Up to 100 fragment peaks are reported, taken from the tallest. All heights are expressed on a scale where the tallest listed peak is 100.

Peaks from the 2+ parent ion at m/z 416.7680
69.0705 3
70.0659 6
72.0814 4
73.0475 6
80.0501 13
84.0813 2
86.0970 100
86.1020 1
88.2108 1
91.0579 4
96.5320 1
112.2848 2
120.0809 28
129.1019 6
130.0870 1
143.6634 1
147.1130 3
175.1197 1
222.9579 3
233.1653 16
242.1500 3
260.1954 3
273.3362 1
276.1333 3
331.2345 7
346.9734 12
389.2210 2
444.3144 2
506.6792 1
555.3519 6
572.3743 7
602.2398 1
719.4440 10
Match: IFQLALK 99%
Modified residues: none
Formula: C41H69N9O9
Monoisotopic mass: 831.5218 Da
Matched intensity: 76%
Cleavages seen: 6 of 6
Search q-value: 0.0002
Protein's organism: Nitrososphaera viennensis
Peak identities: immonium L/I (86.10) | immonium F (120.08) | a2 (233.17) | y6 (719.44) | y5 (572.37) | y3 (331.23) | y1-18 (129.10) | y5-17 (555.35) | y1 (147.11) | QL internal (242.15) | FQ internal (276.13) | y2 (260.20) | immonium K-17 (84.08) | y4 (444.31) | b3 (389.22) | y1-17 (130.09)

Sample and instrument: Sample species: Nitrososphaera viennensis EN76. The sample: strain: EN76; material: cells; treatment: copper limitation (TETA chelator); time: 13 days; extract: TRIzol protein extract. The digesting enzyme was trypsin. What were the spectra measured on? Q Exactive Plus. The peak lists were processed by MaxQuant, which moves fragments of known charge to their 1+ m/z.